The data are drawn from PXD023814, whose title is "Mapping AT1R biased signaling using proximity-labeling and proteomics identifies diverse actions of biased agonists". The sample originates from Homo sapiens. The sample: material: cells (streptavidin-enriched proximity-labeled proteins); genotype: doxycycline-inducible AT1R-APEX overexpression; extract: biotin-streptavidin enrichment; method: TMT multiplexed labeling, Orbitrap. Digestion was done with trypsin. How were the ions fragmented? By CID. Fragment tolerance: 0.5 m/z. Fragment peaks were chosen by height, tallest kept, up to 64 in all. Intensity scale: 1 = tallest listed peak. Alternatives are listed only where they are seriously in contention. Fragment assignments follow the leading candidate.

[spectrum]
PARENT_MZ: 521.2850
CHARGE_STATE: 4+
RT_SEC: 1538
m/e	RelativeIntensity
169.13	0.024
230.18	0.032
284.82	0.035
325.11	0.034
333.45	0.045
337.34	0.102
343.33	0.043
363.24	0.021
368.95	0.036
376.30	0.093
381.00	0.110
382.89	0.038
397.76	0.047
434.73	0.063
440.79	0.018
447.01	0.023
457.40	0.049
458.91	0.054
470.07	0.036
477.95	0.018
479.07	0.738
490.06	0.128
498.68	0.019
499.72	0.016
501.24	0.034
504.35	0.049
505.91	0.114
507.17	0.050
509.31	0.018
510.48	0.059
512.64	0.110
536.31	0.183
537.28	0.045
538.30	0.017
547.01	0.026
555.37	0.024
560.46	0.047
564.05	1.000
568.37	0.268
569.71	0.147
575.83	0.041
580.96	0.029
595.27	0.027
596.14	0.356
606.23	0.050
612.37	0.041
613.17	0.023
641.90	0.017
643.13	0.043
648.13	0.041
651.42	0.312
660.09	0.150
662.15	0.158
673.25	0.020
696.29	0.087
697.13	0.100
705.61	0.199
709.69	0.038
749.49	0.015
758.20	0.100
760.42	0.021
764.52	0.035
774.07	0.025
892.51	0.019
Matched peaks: 337.34: y3^2 | 343.33: b1 | 376.30: y1 | 381.00: y4^2 | 479.07: y6^2 | 505.91: y11^3 | 536.31: y2 | 537.28: y2 isotope | 564.05: b8^2 | 568.37: b3 | 596.14: y8^2 | 612.37: b9^2 | 660.09: y9^2 | 662.15: b10^2 | 696.29: b11-H2O^2 | 705.61: b11^2 | 758.20: y11^2 | 760.42: y4 | 764.52: b5 | 774.07: b12^2 | 892.51: b6
Top candidate: (tmt)-LPQPVQPDPVSHC(cam)K(tmt) and a sodium ion in place of a proton (+21.982 Da), position not fixed by the fragments
Conf.: 90%
Organism: Homo sapiens
Precursor neutral mass: 2081.111 Da